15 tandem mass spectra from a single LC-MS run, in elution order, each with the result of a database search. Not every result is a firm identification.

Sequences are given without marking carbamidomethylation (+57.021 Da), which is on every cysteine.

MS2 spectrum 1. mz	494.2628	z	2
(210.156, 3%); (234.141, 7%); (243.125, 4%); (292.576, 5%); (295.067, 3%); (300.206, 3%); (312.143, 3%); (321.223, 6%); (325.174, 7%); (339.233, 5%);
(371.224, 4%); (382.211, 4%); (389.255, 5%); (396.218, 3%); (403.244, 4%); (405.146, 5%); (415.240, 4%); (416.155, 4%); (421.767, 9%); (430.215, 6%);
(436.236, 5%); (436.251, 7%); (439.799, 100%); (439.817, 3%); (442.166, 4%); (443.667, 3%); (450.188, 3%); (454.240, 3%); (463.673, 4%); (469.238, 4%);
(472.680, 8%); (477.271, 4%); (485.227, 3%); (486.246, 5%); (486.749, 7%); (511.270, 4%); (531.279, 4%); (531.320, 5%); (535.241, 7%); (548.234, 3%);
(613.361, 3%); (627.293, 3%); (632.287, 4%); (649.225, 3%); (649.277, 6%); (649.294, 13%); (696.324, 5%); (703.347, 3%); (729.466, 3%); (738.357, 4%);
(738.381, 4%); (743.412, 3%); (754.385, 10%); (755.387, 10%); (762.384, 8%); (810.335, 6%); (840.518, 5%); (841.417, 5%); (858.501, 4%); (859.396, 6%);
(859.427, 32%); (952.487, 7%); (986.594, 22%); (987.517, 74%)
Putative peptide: KPINWDSK [90%]
Monoisotopic mass: 986.5185 Da
Precursor mass error: -7.6 ppm
Assignments:
(210.156, 3%) [n/a]; (234.141, 7%) [y2]; (243.125, 4%) [n/a]; (292.576, 5%) [n/a]; (295.067, 3%) [n/a]; (300.206, 3%) [n/a]; (312.143, 3%) [n/a]; (321.223, 6%) [b3-H2O]; (325.174, 7%) [n/a]; (339.233, 5%) [b3];
(371.224, 4%) [n/a]; (382.211, 4%) [n/a]; (389.255, 5%) [n/a]; (396.218, 3%) [n/a]; (403.244, 4%) [n/a]; (405.146, 5%) [n/a]; (415.240, 4%) [n/a]; (416.155, 4%) [int(NWD)]; (421.767, 9%) [n/a]; (430.215, 6%) [y7++];
(436.236, 5%) [n/a]; (436.251, 7%) [b4-NH3]; (439.799, 100%) [n/a]; (439.817, 3%) [n/a]; (442.166, 4%) [n/a]; (443.667, 3%) [n/a]; (450.188, 3%) [n/a]; (454.240, 3%) [n/a]; (463.673, 4%) [n/a]; (469.238, 4%) [n/a];
(472.680, 8%) [n/a]; (477.271, 4%) [n/a]; (485.227, 3%) [n/a]; (486.246, 5%) [n/a]; (486.749, 7%) [n/a]; (511.270, 4%) [n/a]; (531.279, 4%) [n/a]; (531.320, 5%) [n/a]; (535.241, 7%) [y4]; (548.234, 3%) [n/a];
(613.361, 3%) [n/a]; (627.293, 3%) [n/a]; (632.287, 4%) [n/a]; (649.225, 3%) [n/a]; (649.277, 6%) [n/a]; (649.294, 13%) [y5]; (696.324, 5%) [n/a]; (703.347, 3%) [n/a]; (729.466, 3%) [n/a]; (738.357, 4%) [n/a];
(738.381, 4%) [n/a]; (743.412, 3%) [n/a]; (754.385, 10%) [b6]; (755.387, 10%) [n/a]; (762.384, 8%) [y6]; (810.335, 6%) [n/a]; (840.518, 5%) [n/a]; (841.417, 5%) [b7]; (858.501, 4%) [n/a]; (859.396, 6%) [n/a];
(859.427, 32%) [y7]; (952.487, 7%) [n/a]; (986.594, 22%) [n/a]; (987.517, 74%) [precursor]

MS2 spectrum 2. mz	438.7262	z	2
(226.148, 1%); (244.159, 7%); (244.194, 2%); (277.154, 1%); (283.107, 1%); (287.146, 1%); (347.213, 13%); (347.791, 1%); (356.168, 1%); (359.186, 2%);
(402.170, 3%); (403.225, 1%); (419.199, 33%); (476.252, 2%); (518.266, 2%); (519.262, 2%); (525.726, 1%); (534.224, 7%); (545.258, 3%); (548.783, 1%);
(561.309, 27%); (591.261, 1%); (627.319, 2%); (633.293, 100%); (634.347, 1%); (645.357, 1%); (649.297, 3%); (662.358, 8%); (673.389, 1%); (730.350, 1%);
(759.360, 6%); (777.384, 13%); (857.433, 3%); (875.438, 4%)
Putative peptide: VDFRDPK [80%]; none of these [20%]
Assignments:
(226.148, 1%) [n/a]; (244.159, 7%) [y2]; (244.194, 2%) [n/a]; (277.154, 1%) [n/a]; (283.107, 1%) [n/a]; (287.146, 1%) [n/a]; (347.213, 13%) [n/a]; (347.791, 1%) [n/a]; (356.168, 1%) [n/a]; (359.186, 2%) [y3];
(402.170, 3%) [n/a]; (403.225, 1%) [n/a]; (419.199, 33%) [int(DFR)]; (476.252, 2%) [n/a]; (518.266, 2%) [b4]; (519.262, 2%) [n/a]; (525.726, 1%) [n/a]; (534.224, 7%) [int(DFRD)]; (545.258, 3%) [n/a]; (548.783, 1%) [n/a];
(561.309, 27%) [n/a]; (591.261, 1%) [n/a]; (627.319, 2%) [n/a]; (633.293, 100%) [b5]; (634.347, 1%) [n/a]; (645.357, 1%) [n/a]; (649.297, 3%) [n/a]; (662.358, 8%) [y5]; (673.389, 1%) [n/a]; (730.350, 1%) [b6];
(759.360, 6%) [y6-H2O]; (777.384, 13%) [y6]; (857.433, 3%) [n/a]; (875.438, 4%) [n/a]

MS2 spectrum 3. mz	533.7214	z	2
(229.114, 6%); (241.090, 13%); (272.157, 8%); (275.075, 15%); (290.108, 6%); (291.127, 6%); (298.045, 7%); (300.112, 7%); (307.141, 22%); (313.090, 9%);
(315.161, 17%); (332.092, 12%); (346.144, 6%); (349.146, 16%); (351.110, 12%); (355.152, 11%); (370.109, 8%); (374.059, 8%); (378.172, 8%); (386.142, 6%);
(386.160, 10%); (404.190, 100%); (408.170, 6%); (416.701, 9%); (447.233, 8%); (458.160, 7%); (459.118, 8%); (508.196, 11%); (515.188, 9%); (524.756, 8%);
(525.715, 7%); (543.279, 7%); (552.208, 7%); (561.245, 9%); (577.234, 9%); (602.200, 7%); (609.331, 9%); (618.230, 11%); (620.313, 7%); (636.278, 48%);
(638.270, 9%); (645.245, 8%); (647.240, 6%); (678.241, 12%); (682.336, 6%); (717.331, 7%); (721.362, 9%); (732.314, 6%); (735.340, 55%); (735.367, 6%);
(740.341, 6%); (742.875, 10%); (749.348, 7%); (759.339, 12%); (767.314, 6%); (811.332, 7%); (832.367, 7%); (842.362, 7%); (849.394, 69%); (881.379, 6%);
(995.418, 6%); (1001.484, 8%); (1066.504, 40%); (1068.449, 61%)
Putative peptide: GCNVTMPCK [90%]
Monoisotopic mass: 1065.4406 Da
Precursor mass error: -11.5 ppm
Assignments:
(229.114, 6%) [n/a]; (241.090, 13%) [n/a]; (272.157, 8%) [n/a]; (275.075, 15%) [n/a]; (290.108, 6%) [n/a]; (291.127, 6%) [n/a]; (298.045, 7%) [n/a]; (300.112, 7%) [n/a]; (307.141, 22%) [y2]; (313.090, 9%) [n/a];
(315.161, 17%) [int(NVT)]; (332.092, 12%) [n/a]; (346.144, 6%) [n/a]; (349.146, 16%) [n/a]; (351.110, 12%) [n/a]; (355.152, 11%) [n/a]; (370.109, 8%) [n/a]; (374.059, 8%) [n/a]; (378.172, 8%) [n/a]; (386.142, 6%) [n/a];
(386.160, 10%) [n/a]; (404.190, 100%) [y3]; (408.170, 6%) [n/a]; (416.701, 9%) [n/a]; (447.233, 8%) [n/a]; (458.160, 7%) [n/a]; (459.118, 8%) [n/a]; (508.196, 11%) [n/a]; (515.188, 9%) [b5-NH3]; (524.756, 8%) [n/a];
(525.715, 7%) [n/a]; (543.279, 7%) [n/a]; (552.208, 7%) [n/a]; (561.245, 9%) [n/a]; (577.234, 9%) [n/a]; (602.200, 7%) [n/a]; (609.331, 9%) [n/a]; (618.230, 11%) [n/a]; (620.313, 7%) [n/a]; (636.278, 48%) [y5];
(638.270, 9%) [n/a]; (645.245, 8%) [b6-H2O]; (647.240, 6%) [n/a]; (678.241, 12%) [n/a]; (682.336, 6%) [n/a]; (717.331, 7%) [y6-H2O]; (721.362, 9%) [n/a]; (732.314, 6%) [n/a]; (735.340, 55%) [y6]; (735.367, 6%) [n/a];
(740.341, 6%) [n/a]; (742.875, 10%) [n/a]; (749.348, 7%) [n/a]; (759.339, 12%) [n/a]; (767.314, 6%) [n/a]; (811.332, 7%) [n/a]; (832.367, 7%) [y7-NH3]; (842.362, 7%) [n/a]; (849.394, 69%) [y7]; (881.379, 6%) [n/a];
(995.418, 6%) [n/a]; (1001.484, 8%) [n/a]; (1066.504, 40%) [n/a]; (1068.449, 61%) [n/a]

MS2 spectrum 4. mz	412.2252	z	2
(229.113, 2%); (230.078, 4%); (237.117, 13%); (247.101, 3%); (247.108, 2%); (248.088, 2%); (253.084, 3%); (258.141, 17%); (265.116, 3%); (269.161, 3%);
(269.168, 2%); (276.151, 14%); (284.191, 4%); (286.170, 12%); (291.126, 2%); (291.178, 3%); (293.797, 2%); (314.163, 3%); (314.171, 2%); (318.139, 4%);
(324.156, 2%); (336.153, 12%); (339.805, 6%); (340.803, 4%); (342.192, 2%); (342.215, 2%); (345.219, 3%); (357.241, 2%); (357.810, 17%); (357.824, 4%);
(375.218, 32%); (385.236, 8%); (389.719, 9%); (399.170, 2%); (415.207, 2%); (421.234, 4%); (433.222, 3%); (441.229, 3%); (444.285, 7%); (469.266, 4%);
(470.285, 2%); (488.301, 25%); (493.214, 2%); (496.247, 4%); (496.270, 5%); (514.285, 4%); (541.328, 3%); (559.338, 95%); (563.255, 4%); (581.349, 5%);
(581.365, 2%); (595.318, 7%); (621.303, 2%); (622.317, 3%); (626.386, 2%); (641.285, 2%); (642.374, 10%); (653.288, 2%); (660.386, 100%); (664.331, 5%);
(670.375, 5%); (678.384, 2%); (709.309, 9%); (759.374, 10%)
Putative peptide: YTALVEK [90%]
Monoisotopic mass: 822.4487 Da
Precursor mass error: -15.6 ppm
Assignments:
(229.113, 2%) [int(VE)]; (230.078, 4%) [n/a]; (237.117, 13%) [a2]; (247.101, 3%) [n/a]; (247.108, 2%) [b2-H2O]; (248.088, 2%) [n/a]; (253.084, 3%) [n/a]; (258.141, 17%) [y2-H2O]; (265.116, 3%) [b2]; (269.161, 3%) [n/a];
(269.168, 2%) [n/a]; (276.151, 14%) [y2]; (284.191, 4%) [int(ALV)]; (286.170, 12%) [int(TAL)]; (291.126, 2%) [n/a]; (291.178, 3%) [n/a]; (293.797, 2%) [n/a]; (314.163, 3%) [n/a]; (314.171, 2%) [n/a]; (318.139, 4%) [b3-H2O];
(324.156, 2%) [n/a]; (336.153, 12%) [b3]; (339.805, 6%) [n/a]; (340.803, 4%) [n/a]; (342.192, 2%) [n/a]; (342.215, 2%) [n/a]; (345.219, 3%) [n/a]; (357.241, 2%) [n/a]; (357.810, 17%) [n/a]; (357.824, 4%) [n/a];
(375.218, 32%) [y3]; (385.236, 8%) [int(TALV)]; (389.719, 9%) [n/a]; (399.170, 2%) [n/a]; (415.207, 2%) [n/a]; (421.234, 4%) [n/a]; (433.222, 3%) [n/a]; (441.229, 3%) [n/a]; (444.285, 7%) [n/a]; (469.266, 4%) [n/a];
(470.285, 2%) [y4-H2O]; (488.301, 25%) [y4]; (493.214, 2%) [n/a]; (496.247, 4%) [n/a]; (496.270, 5%) [n/a]; (514.285, 4%) [n/a]; (541.328, 3%) [y5-H2O]; (559.338, 95%) [y5]; (563.255, 4%) [n/a]; (581.349, 5%) [n/a];
(581.365, 2%) [n/a]; (595.318, 7%) [n/a]; (621.303, 2%) [n/a]; (622.317, 3%) [n/a]; (626.386, 2%) [n/a]; (641.285, 2%) [n/a]; (642.374, 10%) [y6-H2O]; (653.288, 2%) [n/a]; (660.386, 100%) [y6]; (664.331, 5%) [n/a];
(670.375, 5%) [n/a]; (678.384, 2%) [n/a]; (709.309, 9%) [n/a]; (759.374, 10%) [n/a]

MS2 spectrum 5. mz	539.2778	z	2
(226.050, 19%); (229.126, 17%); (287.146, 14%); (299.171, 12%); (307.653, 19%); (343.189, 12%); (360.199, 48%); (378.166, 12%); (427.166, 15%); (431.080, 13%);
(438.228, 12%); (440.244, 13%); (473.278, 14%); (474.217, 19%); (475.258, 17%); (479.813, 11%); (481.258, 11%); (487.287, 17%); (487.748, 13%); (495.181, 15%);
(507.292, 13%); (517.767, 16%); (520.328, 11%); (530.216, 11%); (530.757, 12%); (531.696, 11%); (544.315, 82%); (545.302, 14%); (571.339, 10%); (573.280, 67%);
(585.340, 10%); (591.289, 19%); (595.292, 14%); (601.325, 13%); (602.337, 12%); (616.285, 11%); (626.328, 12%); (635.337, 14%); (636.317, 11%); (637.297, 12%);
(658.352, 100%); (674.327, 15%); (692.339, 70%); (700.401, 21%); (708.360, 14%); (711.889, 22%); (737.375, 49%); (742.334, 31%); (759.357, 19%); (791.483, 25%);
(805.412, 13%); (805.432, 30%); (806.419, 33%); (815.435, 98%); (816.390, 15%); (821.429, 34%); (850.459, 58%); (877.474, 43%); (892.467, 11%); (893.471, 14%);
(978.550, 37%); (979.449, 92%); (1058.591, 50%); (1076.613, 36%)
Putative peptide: unidentified

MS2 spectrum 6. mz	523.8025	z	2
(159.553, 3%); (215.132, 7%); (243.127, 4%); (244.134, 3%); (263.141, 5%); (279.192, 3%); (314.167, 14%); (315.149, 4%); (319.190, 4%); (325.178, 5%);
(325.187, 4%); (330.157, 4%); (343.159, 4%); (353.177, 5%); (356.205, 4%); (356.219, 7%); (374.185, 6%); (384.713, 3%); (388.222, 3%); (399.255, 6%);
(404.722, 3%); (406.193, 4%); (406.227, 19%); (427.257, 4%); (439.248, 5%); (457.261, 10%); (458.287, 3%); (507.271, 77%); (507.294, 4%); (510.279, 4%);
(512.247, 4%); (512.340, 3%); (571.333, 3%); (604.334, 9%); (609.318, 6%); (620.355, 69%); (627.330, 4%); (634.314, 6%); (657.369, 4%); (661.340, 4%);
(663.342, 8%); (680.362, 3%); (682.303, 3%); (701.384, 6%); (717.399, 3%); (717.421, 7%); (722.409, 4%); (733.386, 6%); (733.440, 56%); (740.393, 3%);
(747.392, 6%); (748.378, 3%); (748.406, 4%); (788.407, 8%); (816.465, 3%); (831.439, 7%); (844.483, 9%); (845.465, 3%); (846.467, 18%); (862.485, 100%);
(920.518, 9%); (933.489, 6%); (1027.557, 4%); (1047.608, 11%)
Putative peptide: not identified

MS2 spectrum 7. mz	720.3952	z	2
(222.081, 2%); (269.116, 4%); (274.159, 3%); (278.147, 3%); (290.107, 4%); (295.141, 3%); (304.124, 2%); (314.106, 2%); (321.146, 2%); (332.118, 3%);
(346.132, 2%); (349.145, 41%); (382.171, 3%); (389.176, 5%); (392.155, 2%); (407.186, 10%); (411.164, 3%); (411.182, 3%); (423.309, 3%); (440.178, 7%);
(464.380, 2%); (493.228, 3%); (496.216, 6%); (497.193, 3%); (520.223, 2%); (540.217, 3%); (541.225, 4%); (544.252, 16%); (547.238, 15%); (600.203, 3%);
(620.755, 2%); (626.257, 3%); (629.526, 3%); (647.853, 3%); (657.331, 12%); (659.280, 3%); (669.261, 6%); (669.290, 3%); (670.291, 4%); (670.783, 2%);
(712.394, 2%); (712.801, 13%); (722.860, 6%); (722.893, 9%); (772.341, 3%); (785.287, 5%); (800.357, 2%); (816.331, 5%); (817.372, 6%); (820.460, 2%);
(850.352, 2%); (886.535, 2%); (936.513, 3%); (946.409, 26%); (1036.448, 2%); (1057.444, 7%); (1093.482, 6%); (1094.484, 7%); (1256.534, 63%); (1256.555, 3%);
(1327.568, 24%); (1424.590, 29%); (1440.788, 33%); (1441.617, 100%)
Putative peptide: no confident match
A peptide near this m/z would explain some peaks: NAYFECIHEMK [z=2] - b4 at 496.22, y4 at 544.25, b6 at 785.29, y6 at 817.37, y7 at 946.41, y8 at 1093.48

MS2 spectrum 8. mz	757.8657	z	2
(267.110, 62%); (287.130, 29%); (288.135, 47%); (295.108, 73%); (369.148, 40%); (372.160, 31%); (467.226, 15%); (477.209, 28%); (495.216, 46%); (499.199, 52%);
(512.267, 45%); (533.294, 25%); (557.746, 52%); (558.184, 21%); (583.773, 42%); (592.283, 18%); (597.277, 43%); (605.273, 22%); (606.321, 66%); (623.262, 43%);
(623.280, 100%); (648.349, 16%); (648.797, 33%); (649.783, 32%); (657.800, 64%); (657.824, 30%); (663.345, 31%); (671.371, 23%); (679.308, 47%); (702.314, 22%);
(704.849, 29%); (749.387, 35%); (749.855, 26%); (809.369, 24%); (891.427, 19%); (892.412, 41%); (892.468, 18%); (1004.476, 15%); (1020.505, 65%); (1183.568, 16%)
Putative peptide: no reliable match

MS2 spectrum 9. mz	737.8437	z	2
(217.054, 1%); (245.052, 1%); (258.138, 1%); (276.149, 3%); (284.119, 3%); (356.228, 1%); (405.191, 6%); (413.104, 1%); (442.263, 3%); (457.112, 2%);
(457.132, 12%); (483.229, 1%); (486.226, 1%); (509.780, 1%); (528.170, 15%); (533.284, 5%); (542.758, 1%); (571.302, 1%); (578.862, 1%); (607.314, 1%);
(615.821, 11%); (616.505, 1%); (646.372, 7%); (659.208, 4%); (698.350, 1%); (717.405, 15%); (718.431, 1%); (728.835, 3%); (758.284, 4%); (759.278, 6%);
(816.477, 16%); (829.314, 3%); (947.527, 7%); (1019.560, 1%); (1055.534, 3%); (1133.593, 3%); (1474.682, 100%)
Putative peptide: not identified

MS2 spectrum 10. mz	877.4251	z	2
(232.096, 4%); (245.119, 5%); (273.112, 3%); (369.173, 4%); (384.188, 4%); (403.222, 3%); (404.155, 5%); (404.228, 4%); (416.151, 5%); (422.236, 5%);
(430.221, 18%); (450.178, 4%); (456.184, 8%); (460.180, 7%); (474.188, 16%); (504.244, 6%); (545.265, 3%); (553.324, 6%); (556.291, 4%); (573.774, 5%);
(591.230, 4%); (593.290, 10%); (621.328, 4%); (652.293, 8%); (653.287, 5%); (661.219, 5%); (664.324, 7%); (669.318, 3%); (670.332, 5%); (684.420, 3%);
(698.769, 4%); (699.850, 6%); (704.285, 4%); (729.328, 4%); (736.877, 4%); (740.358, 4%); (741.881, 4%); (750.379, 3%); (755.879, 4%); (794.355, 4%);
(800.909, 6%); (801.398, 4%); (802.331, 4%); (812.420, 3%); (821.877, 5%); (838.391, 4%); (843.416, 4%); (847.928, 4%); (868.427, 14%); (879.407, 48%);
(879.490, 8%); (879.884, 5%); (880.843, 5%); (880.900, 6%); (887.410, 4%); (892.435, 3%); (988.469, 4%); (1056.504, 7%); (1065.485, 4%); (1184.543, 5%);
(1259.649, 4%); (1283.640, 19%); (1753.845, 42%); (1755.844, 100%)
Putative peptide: unassigned

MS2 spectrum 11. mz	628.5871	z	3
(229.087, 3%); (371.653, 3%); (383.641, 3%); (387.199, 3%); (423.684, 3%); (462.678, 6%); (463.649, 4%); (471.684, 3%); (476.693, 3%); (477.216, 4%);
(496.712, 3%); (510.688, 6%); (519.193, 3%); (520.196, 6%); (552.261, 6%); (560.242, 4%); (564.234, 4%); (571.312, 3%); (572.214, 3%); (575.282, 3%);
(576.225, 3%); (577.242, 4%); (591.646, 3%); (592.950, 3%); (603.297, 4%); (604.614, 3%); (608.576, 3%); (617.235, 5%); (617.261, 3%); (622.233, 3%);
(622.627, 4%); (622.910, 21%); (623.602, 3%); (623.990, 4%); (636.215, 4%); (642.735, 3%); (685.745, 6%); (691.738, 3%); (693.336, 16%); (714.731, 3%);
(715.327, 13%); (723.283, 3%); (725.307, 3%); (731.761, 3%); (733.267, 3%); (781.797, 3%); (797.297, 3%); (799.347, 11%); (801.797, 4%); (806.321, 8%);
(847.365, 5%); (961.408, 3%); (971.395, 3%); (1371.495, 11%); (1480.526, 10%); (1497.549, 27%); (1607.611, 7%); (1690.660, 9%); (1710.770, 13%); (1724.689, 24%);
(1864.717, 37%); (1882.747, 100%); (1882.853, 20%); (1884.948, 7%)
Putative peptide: no reliable match

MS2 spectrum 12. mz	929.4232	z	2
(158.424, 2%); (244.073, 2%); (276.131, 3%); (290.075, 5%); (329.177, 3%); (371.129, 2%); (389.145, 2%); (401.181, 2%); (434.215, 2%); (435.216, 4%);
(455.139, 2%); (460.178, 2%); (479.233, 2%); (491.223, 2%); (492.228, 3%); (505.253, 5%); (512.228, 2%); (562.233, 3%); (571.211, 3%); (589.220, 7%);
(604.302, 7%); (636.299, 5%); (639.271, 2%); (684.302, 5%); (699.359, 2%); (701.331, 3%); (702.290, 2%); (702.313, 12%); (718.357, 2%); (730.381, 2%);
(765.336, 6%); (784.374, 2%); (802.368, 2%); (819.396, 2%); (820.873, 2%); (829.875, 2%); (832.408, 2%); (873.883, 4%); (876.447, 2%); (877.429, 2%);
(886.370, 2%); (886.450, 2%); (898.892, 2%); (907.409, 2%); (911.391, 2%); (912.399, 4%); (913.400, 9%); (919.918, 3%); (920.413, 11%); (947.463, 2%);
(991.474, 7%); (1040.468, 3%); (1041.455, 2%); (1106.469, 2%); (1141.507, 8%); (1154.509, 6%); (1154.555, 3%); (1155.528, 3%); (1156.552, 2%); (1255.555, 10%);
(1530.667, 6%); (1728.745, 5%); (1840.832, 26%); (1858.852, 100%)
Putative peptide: none found

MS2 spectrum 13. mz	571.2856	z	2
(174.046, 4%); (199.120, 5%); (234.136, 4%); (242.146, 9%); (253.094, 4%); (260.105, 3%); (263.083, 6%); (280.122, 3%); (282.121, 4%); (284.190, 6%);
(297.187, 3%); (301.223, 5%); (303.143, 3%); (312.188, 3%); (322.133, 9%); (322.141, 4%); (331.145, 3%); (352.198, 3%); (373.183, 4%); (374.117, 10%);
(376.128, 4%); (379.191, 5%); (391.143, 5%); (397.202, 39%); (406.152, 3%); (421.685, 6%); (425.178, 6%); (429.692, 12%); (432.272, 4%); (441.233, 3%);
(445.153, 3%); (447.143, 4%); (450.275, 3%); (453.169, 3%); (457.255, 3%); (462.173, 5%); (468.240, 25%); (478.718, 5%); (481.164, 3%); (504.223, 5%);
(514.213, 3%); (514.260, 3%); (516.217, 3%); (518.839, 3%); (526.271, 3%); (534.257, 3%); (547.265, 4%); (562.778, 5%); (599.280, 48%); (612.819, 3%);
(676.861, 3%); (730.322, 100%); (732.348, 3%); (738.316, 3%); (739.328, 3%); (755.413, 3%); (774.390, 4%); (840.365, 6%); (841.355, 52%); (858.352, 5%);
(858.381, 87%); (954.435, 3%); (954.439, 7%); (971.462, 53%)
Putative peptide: GLLQMMAYSK [98%]
Monoisotopic mass: 1140.5671 Da
Precursor mass error: -9.2 ppm
Assignments:
(174.046, 4%) [n/a]; (199.120, 5%) [n/a]; (234.136, 4%) [n/a]; (242.146, 9%) [int(LQ)]; (253.094, 4%) [n/a]; (260.105, 3%) [int(QM)]; (263.083, 6%) [int(MM)]; (280.122, 3%) [n/a]; (282.121, 4%) [n/a]; (284.190, 6%) [b3];
(297.187, 3%) [n/a]; (301.223, 5%) [n/a]; (303.143, 3%) [n/a]; (312.188, 3%) [n/a]; (322.133, 9%) [n/a]; (322.141, 4%) [n/a]; (331.145, 3%) [n/a]; (352.198, 3%) [n/a]; (373.183, 4%) [int(LQM)]; (374.117, 10%) [n/a];
(376.128, 4%) [n/a]; (379.191, 5%) [y3-H2O]; (391.143, 5%) [int(QMM)]; (397.202, 39%) [y3]; (406.152, 3%) [n/a]; (421.685, 6%) [n/a]; (425.178, 6%) [n/a]; (429.692, 12%) [y7++]; (432.272, 4%) [n/a]; (441.233, 3%) [n/a];
(445.153, 3%) [n/a]; (447.143, 4%) [n/a]; (450.275, 3%) [n/a]; (453.169, 3%) [n/a]; (457.255, 3%) [n/a]; (462.173, 5%) [n/a]; (468.240, 25%) [y4]; (478.718, 5%) [n/a]; (481.164, 3%) [n/a]; (504.223, 5%) [int(LQMM)];
(514.213, 3%) [n/a]; (514.260, 3%) [n/a]; (516.217, 3%) [n/a]; (518.839, 3%) [n/a]; (526.271, 3%) [b5-NH3]; (534.257, 3%) [y9-NH3++]; (547.265, 4%) [n/a]; (562.778, 5%) [precursor-NH3++]; (599.280, 48%) [y5]; (612.819, 3%) [n/a];
(676.861, 3%) [n/a]; (730.322, 100%) [y6]; (732.348, 3%) [n/a]; (738.316, 3%) [n/a]; (739.328, 3%) [n/a]; (755.413, 3%) [n/a]; (774.390, 4%) [n/a]; (840.365, 6%) [y7-H2O]; (841.355, 52%) [y7-NH3]; (858.352, 5%) [n/a];
(858.381, 87%) [y7]; (954.435, 3%) [n/a]; (954.439, 7%) [y8-NH3]; (971.462, 53%) [y8]

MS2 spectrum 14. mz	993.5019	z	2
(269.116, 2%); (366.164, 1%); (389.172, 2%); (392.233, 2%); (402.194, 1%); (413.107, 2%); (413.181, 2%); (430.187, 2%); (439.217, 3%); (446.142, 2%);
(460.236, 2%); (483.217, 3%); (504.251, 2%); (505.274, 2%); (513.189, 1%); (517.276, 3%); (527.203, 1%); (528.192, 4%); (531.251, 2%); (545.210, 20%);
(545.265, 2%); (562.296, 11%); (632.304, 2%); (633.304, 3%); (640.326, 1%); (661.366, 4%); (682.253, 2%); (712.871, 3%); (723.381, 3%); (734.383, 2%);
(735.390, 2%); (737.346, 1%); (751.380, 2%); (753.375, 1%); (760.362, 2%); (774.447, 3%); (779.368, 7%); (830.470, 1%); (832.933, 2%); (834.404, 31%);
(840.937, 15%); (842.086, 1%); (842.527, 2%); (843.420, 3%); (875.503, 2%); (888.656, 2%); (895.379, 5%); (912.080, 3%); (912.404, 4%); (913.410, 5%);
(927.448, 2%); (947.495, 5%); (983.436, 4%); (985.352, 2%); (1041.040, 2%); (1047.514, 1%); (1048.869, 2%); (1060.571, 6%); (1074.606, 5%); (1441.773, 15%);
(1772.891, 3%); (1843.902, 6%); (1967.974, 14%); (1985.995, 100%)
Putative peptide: not identified

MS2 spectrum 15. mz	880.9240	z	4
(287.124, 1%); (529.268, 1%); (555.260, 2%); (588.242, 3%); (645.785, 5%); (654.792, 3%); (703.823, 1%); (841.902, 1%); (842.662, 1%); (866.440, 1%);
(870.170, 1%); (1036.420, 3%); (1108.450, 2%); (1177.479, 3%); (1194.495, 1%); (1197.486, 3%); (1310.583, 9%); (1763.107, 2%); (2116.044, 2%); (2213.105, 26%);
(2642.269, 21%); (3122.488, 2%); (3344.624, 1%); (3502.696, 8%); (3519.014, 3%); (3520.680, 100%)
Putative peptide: unidentified

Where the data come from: Digestion enzyme: trypsin.